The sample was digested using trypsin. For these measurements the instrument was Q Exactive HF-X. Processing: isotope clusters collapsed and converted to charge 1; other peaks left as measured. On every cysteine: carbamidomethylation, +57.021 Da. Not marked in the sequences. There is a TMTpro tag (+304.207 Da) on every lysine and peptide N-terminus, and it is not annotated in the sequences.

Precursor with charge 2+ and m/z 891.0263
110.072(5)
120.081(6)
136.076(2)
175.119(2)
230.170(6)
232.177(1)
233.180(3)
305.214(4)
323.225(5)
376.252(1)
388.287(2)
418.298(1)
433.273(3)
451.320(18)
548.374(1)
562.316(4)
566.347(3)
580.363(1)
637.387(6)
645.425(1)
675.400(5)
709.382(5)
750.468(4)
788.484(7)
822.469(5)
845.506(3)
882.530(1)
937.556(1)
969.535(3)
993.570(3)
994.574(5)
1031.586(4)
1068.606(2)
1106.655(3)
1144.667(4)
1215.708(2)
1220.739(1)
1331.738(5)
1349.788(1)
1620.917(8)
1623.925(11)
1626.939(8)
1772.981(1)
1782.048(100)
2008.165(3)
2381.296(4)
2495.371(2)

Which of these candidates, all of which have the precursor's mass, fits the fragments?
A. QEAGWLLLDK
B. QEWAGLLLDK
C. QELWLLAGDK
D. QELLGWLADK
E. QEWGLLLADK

D. How many b and y ions does each candidate match? 5 for A, 5 for B, 7 for C, 14 for D and 9 for E.

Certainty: 99%
Ions assigned:
- y1, 451.32
- y2, 566.35
- y3, 637.39
- y4, 750.47
- y6, 993.57
- y7, 1106.66
- b1, 433.27
- b2, 562.32
- b3, 675.40
- b4, 788.48
- b5, 845.51
- b6, 1031.59
- b7, 1144.67
- b8, 1215.71
- tag ion, 305.21